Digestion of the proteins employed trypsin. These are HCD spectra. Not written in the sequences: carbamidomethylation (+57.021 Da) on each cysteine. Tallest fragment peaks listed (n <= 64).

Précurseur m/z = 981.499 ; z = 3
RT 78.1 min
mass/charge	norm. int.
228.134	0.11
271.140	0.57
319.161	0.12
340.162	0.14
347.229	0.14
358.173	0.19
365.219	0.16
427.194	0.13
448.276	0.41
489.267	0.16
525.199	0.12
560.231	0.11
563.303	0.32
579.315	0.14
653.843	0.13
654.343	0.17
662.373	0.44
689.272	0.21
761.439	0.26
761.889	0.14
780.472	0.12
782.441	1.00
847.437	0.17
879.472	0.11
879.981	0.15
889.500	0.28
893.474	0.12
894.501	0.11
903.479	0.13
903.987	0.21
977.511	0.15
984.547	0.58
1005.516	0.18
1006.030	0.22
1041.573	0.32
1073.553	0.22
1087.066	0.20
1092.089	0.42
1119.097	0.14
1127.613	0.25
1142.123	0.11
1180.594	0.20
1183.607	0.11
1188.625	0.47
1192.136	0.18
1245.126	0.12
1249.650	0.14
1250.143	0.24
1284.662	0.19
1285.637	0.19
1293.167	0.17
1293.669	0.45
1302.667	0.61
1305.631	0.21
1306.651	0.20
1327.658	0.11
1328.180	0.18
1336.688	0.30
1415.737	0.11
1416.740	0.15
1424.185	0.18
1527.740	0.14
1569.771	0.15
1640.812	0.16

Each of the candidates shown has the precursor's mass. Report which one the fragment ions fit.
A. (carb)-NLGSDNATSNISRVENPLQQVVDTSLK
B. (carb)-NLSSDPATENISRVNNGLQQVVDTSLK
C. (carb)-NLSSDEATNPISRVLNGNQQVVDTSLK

C. Counting the matched b and y ions gives 8 for A, 16 for B and 24 for C.

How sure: firm, 99%
Annotation:
347.229 y3
448.276 y4
563.303 y5
662.373 y6
761.439 y7
889.500 y8
1188.625 y11
1302.667 y12
1415.737 y13
879.472 y16++
984.547 y18++
1041.573 y19++
1092.089 y20++
1127.613 y21++
1192.136 y22++
1249.650 y23++
1293.167 y24++
1336.688 y25++
271.140 b2
358.173 b3
560.231 b5
689.272 b6
1527.740 b14
1640.812 b15
1284.662 y12-H2O
1285.637 y12-NH3
1119.097 y21-NH3++
1183.607 y22-NH3++
1327.658 y25-H2O++
1328.180 y25-NH3++
340.162 b3-H2O
427.194 b4-H2O
228.134 internal LN
879.981 y16++ isotope
1250.143 y23++ isotope
1293.669 y24++ isotope
1416.740 y13 isotope